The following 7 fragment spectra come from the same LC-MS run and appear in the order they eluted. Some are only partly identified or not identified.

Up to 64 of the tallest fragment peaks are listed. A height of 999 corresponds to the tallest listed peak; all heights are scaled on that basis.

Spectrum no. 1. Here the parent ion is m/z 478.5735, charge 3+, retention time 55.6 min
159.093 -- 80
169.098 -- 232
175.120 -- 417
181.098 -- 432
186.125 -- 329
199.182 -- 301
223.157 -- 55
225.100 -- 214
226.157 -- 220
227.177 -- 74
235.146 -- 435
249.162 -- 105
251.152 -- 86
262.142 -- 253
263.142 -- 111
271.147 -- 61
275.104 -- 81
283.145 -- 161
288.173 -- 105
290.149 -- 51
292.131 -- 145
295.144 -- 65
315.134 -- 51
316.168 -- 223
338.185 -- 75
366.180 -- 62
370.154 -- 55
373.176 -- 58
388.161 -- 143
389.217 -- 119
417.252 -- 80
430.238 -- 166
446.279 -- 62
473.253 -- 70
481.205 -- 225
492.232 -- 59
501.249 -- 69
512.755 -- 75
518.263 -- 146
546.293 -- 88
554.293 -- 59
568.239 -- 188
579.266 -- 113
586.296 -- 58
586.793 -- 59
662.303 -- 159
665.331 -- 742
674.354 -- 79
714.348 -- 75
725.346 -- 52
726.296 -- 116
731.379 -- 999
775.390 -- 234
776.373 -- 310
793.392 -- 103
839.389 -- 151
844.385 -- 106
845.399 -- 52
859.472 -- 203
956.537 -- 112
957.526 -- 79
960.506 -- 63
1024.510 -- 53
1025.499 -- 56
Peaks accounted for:
262.14  y2
492.23  y4
579.27  y5
726.30  y6
839.39  y7
1024.51  y8
512.76  y8^2+
586.30  y9^2+
263.14  b2
586.79  b9^2+
373.18  y3-H2O
662.30  y6-CH4SO
775.39  y7-CH4SO
960.51  y8-CH4SO
554.29  y9-CH4SO^2+
235.15  a2
Proposed sequence: VYFK[Carbamidomethyl]IM[Oxidation]STEDK (prob. 75%); or other (prob. 25%)
Precursor neutral mass: 1432.699 Da

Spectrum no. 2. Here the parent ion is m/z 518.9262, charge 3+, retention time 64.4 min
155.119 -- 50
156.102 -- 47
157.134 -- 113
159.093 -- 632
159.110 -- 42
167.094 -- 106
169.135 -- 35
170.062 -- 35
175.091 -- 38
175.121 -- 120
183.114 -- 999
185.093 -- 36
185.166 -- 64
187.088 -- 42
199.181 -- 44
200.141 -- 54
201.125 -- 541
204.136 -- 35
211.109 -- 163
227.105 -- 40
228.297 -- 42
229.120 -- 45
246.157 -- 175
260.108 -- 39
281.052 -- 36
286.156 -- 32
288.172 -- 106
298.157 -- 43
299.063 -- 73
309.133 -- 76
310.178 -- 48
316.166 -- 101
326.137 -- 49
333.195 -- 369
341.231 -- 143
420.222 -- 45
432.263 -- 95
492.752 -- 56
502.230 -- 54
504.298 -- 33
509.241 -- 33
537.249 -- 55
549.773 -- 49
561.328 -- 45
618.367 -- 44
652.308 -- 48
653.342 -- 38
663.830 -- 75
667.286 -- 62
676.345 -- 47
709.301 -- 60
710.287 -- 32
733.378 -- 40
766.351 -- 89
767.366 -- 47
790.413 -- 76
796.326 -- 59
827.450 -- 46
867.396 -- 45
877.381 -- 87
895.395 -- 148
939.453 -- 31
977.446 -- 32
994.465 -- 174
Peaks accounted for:
333.20  y2
432.26  y3
618.37  y5
790.41  y7
492.75  y8^2+
549.77  y9^2+
663.83  y11^2+
229.12  b2
316.17  y2-NH3
211.11  b2-H2O
326.14  b3-H2O
201.13  a2
537.25  internal-DINH[Carbamidomethyl]
159.09  imm W
Proposed sequence: EVDINH[Carbamidomethyl]GDSVVWK (prob. 65%); or EVDINHGD[Carbamidomethyl]SVVWK (prob. 5%); or other (prob. 30%)
The fragments leave the site open.
Precursor neutral mass: 1553.757 Da

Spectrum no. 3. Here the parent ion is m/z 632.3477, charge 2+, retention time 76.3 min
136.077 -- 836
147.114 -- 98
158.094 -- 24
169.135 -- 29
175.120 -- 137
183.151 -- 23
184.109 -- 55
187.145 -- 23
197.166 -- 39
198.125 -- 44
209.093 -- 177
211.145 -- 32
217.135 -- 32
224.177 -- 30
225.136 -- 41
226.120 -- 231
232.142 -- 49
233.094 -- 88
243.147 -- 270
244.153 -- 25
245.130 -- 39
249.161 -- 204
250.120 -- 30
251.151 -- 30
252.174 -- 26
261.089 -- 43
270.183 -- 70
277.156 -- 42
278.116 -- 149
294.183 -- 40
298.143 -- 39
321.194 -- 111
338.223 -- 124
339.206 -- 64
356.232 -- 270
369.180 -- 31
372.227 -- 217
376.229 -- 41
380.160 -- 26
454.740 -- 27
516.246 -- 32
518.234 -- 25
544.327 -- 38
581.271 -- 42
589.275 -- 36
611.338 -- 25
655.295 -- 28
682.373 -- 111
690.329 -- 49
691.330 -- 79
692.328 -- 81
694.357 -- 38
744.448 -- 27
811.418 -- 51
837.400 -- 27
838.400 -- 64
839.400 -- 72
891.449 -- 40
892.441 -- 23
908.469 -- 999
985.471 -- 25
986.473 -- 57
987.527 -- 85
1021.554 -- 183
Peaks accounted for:
175.12  y1
611.34  y5
682.37  y6
811.42  y7
908.47  y8
454.74  y8^2+
1021.55  y9
243.15  b2
356.23  b3
158.09  y1-NH3
891.45  y8-NH3
225.14  b2-H2O
226.12  b2-NH3
338.22  b3-H2O
339.21  b3-NH3
183.15  internal-LP-CO
211.15  internal-LP
298.14  internal-PEA
369.18  internal-PEAA
516.25  internal-PEAAF
244.15  b2 iso1
Proposed sequence: NKLPEAAFFAR (prob. 90%)
Calculated mass: 1262.6772 Da
Precursor neutral mass: 1262.681 Da
Order not fixed by the main ion series: N1-K2, A7-A10

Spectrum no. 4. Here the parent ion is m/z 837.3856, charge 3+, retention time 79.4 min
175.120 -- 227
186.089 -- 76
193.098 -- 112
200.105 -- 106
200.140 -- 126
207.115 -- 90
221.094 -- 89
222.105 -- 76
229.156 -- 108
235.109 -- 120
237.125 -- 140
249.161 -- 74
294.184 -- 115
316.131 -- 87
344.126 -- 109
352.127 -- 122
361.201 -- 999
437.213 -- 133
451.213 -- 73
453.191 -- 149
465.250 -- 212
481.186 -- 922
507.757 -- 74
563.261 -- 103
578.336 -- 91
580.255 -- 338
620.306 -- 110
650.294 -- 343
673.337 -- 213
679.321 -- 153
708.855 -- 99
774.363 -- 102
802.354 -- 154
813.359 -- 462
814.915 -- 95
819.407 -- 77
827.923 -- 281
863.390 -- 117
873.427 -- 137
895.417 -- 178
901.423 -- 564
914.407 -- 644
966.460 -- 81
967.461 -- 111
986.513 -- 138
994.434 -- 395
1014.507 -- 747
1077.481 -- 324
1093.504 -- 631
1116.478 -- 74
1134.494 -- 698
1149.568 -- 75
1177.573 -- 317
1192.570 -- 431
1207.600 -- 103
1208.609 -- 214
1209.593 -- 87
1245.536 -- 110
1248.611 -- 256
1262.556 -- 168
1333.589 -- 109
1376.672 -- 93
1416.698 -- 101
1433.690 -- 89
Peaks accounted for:
175.12  y1
361.20  y2
563.26  y4
650.29  y5
813.36  y6
914.41  y7
1077.48  y8
1134.49  y9
1262.56  y10
1333.59  y11
221.09  b2
802.35  b7
901.42  b8
451.21  b8^2+
1014.51  b9
507.76  b9^2+
1177.57  b10
1248.61  b11
1376.67  b12
1433.69  b13
1116.48  y9-H2O
1245.54  y10-NH3
193.10  a2
774.36  a7
873.43  a8
986.51  a9
186.09  internal-GQ
200.11  internal-AQ
207.12  internal-YA-CO
235.11  internal-YA
Proposed sequence: YGQSTH[Carbamidomethyl]AVIYAQGYTYSSDWR (prob. 70%); or other (prob. 30%)
Precursor neutral mass: 2509.135 Da

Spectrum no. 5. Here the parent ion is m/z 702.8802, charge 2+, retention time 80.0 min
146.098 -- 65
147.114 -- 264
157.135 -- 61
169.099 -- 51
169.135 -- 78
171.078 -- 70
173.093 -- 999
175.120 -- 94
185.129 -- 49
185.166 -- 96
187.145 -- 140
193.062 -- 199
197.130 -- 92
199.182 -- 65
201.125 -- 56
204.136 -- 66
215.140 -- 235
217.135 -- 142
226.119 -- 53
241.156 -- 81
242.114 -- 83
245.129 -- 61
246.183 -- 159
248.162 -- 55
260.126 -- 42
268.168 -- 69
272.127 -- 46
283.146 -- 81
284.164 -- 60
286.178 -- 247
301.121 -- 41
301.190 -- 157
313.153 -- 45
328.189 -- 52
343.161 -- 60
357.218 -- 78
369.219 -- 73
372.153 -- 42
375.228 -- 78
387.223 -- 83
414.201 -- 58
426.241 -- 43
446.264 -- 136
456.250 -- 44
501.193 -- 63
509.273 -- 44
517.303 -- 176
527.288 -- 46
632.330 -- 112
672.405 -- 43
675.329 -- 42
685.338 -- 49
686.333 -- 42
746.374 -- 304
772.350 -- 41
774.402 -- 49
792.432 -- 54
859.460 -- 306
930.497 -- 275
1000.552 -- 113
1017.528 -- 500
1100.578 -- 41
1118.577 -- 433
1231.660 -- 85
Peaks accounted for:
147.11  y1
246.18  y2
375.23  y3
446.26  y4
517.30  y5
632.33  y6
746.37  y7
859.46  y8
930.50  y9
1017.53  y10
509.27  y10^2+
1118.58  y11
1231.66  y12
173.09  b2
286.18  b3
387.22  b4
357.22  y3-H2O
268.17  b3-H2O
369.22  b4-H2O
456.25  b5-H2O
527.29  b6-H2O
157.14  internal-AL-CO
185.13  internal-AL
187.15  internal-LT-CO
197.13  internal-LT-H2O
215.14  internal-LT
242.11  internal-TSA-H2O
260.13  internal-TSA
272.13  internal-AAE
343.16  internal-LND
372.15  internal-NDAA
414.20  internal-ALND
Proposed sequence: TALTSALNDAAEVK isolated at M+1 (prob. 99%)
Calculated mass: 1402.7304 Da
Precursor neutral mass: 1403.746 Da (M+1 peak)
Order not fixed by the main ion series: T1-A2

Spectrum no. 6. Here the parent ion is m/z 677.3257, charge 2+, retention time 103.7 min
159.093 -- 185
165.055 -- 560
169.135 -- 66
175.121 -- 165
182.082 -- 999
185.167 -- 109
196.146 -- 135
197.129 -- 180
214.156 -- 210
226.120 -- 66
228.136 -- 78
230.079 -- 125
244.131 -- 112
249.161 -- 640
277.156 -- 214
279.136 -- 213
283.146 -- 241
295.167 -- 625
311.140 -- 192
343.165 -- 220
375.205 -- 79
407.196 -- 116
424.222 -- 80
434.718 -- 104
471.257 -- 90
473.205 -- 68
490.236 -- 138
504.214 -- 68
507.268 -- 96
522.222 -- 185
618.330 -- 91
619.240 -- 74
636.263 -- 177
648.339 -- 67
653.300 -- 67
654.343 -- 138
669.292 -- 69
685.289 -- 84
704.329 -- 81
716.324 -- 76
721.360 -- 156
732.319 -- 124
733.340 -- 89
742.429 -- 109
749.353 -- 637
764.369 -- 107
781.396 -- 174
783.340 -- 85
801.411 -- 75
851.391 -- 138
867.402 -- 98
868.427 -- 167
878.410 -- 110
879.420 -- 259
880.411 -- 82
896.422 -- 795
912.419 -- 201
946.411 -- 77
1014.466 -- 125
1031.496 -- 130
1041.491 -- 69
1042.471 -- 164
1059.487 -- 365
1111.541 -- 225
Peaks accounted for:
182.08  y1
295.17  y2
407.20  b3
522.22  b4
636.26  b5
749.35  b6
896.42  b7
1059.49  b8
277.16  y2-H2O
504.21  b4-H2O
619.24  b5-NH3
732.32  b6-NH3
878.41  b7-H2O
721.36  a6
868.43  a7
1031.50  a8
343.17  internal-DNL
375.21  internal-NLF
471.26  internal-KDNL
473.21  internal-DKDN
490.24  internal-DNLF
Proposed sequence: YDKDNLFYIY (prob. 99%)
Calculated mass: 1352.6289 Da
Precursor neutral mass: 1352.637 Da
Order not fixed by the main ion series: Y1-K3

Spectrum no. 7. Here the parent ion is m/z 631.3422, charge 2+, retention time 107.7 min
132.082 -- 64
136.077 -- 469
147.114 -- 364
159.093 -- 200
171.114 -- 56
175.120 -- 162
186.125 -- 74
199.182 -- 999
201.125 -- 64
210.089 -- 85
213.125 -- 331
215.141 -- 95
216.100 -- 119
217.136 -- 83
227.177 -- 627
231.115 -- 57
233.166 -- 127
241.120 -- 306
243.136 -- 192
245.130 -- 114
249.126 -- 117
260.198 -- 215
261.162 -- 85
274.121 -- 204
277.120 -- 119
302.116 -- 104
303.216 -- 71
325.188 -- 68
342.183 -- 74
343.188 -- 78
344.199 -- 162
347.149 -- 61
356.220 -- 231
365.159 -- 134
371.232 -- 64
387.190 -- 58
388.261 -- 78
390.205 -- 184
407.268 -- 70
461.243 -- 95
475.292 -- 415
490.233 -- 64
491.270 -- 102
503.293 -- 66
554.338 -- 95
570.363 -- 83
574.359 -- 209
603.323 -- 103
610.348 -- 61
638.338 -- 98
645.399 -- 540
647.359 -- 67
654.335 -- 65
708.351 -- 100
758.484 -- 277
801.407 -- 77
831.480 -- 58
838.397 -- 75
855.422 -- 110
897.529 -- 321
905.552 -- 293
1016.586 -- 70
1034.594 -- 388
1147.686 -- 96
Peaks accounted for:
147.11  y1
260.20  y2
407.27  y3
554.34  y4
897.53  y7
1034.59  y8
365.16  b3
708.35  b6
855.42  b7
210.09  b2-H2O
347.15  b3-H2O
838.40  b7-NH3
Proposed sequence: [Acetyl]-ANHPFVFFLK (prob. 70%); or other (prob. 30%)
Precursor neutral mass: 1260.670 Da

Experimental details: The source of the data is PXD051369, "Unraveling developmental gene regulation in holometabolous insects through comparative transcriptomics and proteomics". Taxon: Bombyx mori. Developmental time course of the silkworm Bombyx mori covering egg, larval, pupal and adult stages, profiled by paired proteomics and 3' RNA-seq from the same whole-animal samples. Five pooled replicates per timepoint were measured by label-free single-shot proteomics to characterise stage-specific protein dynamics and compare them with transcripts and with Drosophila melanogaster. Experimental condition: material: whole animal; time: egg, freshly laid (white); stage: egg. Digestion of the proteins employed trypsin. Data were collected with HCD fragmentation on Orbitrap Exploris 480.